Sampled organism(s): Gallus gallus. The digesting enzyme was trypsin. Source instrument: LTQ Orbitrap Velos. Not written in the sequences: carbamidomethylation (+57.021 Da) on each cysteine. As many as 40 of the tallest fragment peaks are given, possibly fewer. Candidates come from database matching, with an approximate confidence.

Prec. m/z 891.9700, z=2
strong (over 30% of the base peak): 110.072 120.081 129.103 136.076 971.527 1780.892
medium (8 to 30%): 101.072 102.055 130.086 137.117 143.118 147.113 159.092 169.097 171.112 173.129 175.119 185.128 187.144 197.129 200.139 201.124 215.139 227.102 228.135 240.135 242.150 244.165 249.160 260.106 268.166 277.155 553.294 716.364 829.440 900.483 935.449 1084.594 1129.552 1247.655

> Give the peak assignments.
101.072 (immonium Q), 136.076 (immonium Y), 175.119 (y1), 249.160 (a2), 277.155 (b2), 716.364 (y6), 829.440 (y7), 900.483 (y8), 971.527 (y9), 1084.594 (y10), 1247.655 (y11)

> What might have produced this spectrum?
YIMQYIAAITNPTQR
Reliability: 0.90

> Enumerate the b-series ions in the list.
b2.

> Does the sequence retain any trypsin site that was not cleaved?
Count: 0.

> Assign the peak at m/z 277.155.
m/z 277.155 is labelled b2, which refers to the first 2 residues (YI), charge 1+.

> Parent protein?
Unconventional myosin-Ig (MYO1G, Q5ZMC2), residues 114 to 128.